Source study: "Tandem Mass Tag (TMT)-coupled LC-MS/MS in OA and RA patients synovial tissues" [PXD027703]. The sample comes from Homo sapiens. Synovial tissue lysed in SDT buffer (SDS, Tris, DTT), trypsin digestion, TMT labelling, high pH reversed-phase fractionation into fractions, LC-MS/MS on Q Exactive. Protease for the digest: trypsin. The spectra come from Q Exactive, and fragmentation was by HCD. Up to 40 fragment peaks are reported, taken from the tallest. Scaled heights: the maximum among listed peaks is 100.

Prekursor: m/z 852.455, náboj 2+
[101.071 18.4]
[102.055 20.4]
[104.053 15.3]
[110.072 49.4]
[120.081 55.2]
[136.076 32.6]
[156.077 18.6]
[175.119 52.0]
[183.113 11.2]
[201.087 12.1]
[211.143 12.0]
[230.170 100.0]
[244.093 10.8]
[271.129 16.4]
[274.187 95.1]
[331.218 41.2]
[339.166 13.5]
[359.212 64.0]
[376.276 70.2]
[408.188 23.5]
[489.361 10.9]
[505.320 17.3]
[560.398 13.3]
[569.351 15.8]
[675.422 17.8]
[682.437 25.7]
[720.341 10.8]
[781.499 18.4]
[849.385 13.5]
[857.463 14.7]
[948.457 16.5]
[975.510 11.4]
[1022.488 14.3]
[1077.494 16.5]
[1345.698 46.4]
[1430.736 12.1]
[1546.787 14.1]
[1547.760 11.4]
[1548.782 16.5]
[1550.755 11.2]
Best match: [TMT6plex]-EPLIVFEEEDVR [99%]
PTMs: a TMT 6/10/11-plex tag on the N-terminus
Chemical formula: C74[13C]4H123N16[15N]O25
Calculated mass: 1702.8981 Da
Cleavages seen: 6 of 11
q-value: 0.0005
Neutral mass: 1702.895 Da
Assignments:
  102.055 imm. E
  120.081 imm. F
  175.119 y1+
  211.143 int(PL)
  230.170 whole tag
  274.187 y2+
  331.218 a1+
  359.212 b1+
  569.351 b3+
  682.437 b4+
  781.499 b5+
  1022.488 y8+
  1345.698 y11+
  1430.736 b10+